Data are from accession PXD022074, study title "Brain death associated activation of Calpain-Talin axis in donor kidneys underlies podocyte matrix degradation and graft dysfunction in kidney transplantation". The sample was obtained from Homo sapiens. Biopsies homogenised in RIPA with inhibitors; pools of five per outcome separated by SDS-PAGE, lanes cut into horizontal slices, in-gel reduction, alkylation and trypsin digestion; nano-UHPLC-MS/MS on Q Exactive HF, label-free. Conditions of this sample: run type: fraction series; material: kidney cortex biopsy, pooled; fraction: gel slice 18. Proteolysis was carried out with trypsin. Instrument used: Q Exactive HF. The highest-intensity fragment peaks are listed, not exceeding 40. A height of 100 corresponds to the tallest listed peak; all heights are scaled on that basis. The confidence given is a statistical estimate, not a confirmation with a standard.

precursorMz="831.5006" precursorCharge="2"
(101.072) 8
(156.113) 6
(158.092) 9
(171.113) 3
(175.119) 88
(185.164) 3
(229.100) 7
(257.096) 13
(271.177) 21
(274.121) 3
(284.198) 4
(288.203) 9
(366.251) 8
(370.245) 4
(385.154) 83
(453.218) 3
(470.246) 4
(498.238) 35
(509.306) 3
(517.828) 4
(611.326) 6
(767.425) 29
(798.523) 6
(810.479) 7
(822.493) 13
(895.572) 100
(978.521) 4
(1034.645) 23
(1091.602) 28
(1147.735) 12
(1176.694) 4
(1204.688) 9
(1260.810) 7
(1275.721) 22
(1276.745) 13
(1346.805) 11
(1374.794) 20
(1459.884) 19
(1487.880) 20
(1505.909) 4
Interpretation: C[Pyro-carbamidomethyl]LQLLRPGGILAVLR
Reliability: 0.75
Runners-up: something unlisted [0.25]
Observed mass: 1660.987 Da
Fragment annotation:
| m/z | ion |
|---|---|
| 101.072 | immonium Q |
| 158.092 | y1-NH3 |
| 171.113 | internal GI |
| 175.119 | y1 |
| 229.100 | a2 |
| 257.096 | b2 |
| 271.177 | y2-NH3 |
| 284.198 | internal GIL |
| 288.203 | y2 |
| 370.245 | y3-NH3 |
| 385.154 | b3 |
| 470.246 | a4 |
| 498.238 | b4 |
| 509.306 | internal PGGILA |
| 517.828 | y10-NH3^2 |
| 611.326 | b5 |
| 767.425 | b6 |
| 798.523 | y8 |
| 822.493 | p-H2O^2 |
| 895.572 | y9 |
| 978.521 | b9 |
| 1034.645 | y10-NH3 |
| 1091.602 | b10 |
| 1147.735 | y11-NH3 |
| 1176.694 | a11 |
| 1204.688 | b11 |
| 1260.810 | y12-NH3 |
| 1275.721 | b12 |
| 1346.805 | a13 |
| 1374.794 | b13 |
| 1459.884 | a14 |
| 1487.880 | b14 |